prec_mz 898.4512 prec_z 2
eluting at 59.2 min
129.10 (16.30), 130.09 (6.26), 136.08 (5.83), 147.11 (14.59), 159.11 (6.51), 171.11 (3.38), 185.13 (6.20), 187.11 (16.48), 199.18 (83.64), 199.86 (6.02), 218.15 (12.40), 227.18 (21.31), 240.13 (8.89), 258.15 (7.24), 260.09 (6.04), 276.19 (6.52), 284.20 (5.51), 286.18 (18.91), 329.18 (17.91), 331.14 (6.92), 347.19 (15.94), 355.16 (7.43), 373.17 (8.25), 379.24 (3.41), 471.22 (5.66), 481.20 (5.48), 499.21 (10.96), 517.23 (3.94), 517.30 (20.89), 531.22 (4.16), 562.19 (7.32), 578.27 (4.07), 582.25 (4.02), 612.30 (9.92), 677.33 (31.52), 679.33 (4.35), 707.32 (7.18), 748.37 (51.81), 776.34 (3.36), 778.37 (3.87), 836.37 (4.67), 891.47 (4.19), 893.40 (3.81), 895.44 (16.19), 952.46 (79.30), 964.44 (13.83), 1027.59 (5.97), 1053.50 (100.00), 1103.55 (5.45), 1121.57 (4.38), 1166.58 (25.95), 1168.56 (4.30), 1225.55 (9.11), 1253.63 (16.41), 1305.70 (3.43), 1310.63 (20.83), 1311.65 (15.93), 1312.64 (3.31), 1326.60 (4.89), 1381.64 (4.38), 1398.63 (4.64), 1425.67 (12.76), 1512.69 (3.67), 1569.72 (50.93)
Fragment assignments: 129.10 -> y1-H2O+, 130.09 -> y1-NH3+, 147.11 -> y1+, 171.11 -> int. IG, 199.18 -> a2+, 218.15 -> y2+, 227.18 -> b2+, 240.13 -> int. IGS-H2O, 258.15 -> int. IGS, 260.09 -> int. GSD, 284.20 -> b3+, 329.18 -> y3-H2O+, 331.14 -> int. C[+57.0215]GI, 347.19 -> y3+, 373.17 -> int. IGSD, 517.30 -> y5+, 612.30 -> b7-H2O+, 677.33 -> y6+, 748.37 -> y7+, 895.44 -> y8+, 952.46 -> y9+, 1053.50 -> y10+, 1166.58 -> y11+, 1253.63 -> y12+, 1310.63 -> y13+, 1425.67 -> y14+, 1569.72 -> y16+
Possible sequences: {"LIGSDGSLTGFAC[+57.0215]GIEAK": "very high"}
Modifications: carbamidomethylation on C13
Monoisotopic mass: 1794.8822 Da
Precursor mass error: +3.1 ppm
Backbone bonds with an ion: 15 of 17
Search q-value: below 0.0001
Measured neutral mass: 1794.888 Da
Order taken from the database: G14-I15

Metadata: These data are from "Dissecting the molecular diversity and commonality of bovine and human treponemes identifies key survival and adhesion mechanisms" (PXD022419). Conditions of this sample: organism: Treponema phagedenis; material: cell pellet. The peptides result from digestion with trypsin. For these measurements the instrument was Q Exactive.